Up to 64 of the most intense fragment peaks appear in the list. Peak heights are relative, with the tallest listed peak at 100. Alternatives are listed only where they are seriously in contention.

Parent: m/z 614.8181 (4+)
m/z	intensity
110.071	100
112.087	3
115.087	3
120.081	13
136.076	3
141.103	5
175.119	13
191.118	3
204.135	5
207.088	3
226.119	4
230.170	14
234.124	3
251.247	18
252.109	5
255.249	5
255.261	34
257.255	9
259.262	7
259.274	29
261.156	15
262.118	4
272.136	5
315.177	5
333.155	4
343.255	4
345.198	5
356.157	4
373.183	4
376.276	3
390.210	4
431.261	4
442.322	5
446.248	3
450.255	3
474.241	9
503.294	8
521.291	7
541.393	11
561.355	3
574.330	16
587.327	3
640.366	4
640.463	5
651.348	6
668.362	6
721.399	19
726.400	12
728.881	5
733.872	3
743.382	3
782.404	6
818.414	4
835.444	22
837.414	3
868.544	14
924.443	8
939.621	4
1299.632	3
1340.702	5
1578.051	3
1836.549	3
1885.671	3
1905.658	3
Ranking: {"[+229.1629]-DELRPQLGSDGSHNFALTNR": "99%"}
Mods: a TMT 6/10/11-plex tag on the N-terminus
Chemical formula: C101[13C]4H167N32[15N]O35
Precursor error: +1.1 ppm
Matched intensity: 52%
Species: Mytilus galloprovincialis
Peak annotations: 175.119 [y1], 390.210 [y3], 503.294 [y4], 574.330 [y5], 721.399 [y6], 835.444 [y7], 345.198 [b1], 474.241 [b2], 587.327 [b3], 1340.702 [b10], 272.136 [y2-NH3], 373.183 [y3-NH3], 818.414 [y7-NH3], 726.400 [b4-NH3], 733.872 [b12-H2O^2], 446.248 [a2], 226.119 [int(PQ)], 234.124 [int(NF-CO)], 252.109 [int(HN)], 262.118 [int(NF)], 333.155 [int(NFA)], 110.071 [imm. H], 112.087 [imm. R-NH3], 120.081 [imm. F], 230.170 [cleaved tag]
Probable co-eluting peptide: [+229.1629]-GYAFNHSADFETVR, 3+, precursor 614.97. Ions: 450.255 [b2], 521.291 [b3], 651.348 [y5], 668.362 [b4], 782.404 [b5], 837.414 [y7], 924.443 [y8]

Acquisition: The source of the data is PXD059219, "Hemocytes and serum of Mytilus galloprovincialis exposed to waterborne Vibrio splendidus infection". The sample was obtained from Mytilus galloprovincialis. Recorded for this sample: run type: fraction series; material: hemocytes; tmt mix: 5 control and 5 Vibrio splendidus infected pools; fraction: high pH fraction 6. Peptides were generated by digestion with trypsin. Instrument for these spectra: LTQ Orbitrap Elite.